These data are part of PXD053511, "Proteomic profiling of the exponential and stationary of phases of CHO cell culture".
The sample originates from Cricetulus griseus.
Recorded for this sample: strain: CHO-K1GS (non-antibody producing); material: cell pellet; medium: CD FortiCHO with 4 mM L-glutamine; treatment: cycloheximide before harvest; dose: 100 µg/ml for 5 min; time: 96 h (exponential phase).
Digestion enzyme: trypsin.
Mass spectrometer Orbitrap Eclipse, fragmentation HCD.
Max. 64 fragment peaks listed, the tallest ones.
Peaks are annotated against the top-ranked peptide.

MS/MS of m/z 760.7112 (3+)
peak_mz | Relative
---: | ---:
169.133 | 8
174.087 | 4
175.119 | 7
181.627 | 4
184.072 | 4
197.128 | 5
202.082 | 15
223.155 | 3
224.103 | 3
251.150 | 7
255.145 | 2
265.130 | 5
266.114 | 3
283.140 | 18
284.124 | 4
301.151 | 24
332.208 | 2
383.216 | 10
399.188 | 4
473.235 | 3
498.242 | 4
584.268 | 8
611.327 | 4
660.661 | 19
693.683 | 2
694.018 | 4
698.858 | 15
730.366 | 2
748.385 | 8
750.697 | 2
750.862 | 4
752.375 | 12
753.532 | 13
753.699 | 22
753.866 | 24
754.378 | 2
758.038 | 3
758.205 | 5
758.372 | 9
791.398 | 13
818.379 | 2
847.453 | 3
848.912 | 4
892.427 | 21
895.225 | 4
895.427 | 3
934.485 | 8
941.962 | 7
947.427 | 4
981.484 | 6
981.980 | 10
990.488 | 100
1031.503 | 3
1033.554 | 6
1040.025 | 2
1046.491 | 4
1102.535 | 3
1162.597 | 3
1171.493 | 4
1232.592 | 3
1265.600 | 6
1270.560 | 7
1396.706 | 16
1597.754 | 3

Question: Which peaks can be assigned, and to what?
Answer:
| m/z | ion |
|---|---|
| 175.119 | y1 +R |
| 383.216 | y3 +AH |
| 498.242 | y4 +D |
| 611.327 | y5 +I |
| 748.385 | y6 +H |
| 847.453 | y7 +V |
| 934.485 | y8 +S |
| 1033.554 | y9 +V |
| 1162.597 | y10 +E |
| 1396.706 | y12 +PH |
| 698.858 | y12++ |
| 791.398 | y14++ +GQ |
| 848.912 | y15++ +D |
| 892.427 | y16++ +S |
| 941.962 | y17++ +V |
| 990.488 | y18++ +P |
| 660.661 | y18+++ |
| 1040.025 | y19++ +V |
| 693.683 | y19+++ |
| 202.082 | b2 +NS |
| 301.151 | b3 +V |
| 754.378 | y13-NH3++ |
| 981.484 | y18-H2O++ |
| 981.980 | y18-NH3++ |
| 1031.503 | y19-NH3++ |
| 184.072 | b2-H2O |
| 283.140 | b3-H2O |
| 284.124 | b3-NH3 |
| 174.087 | a2 |
| 169.133 | internal-VP-CO |
| 197.128 | internal-VP |
| 223.155 | internal-HI-CO |
| 251.150 | internal-HI |
| 399.188 | internal-PVSD |
| 584.268 | internal-PVSDGQ |
| 694.018 | y19+++ 13C |

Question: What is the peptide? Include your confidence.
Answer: NSVPVSDGQPHEVSVHIDAHR
Certainty: 99%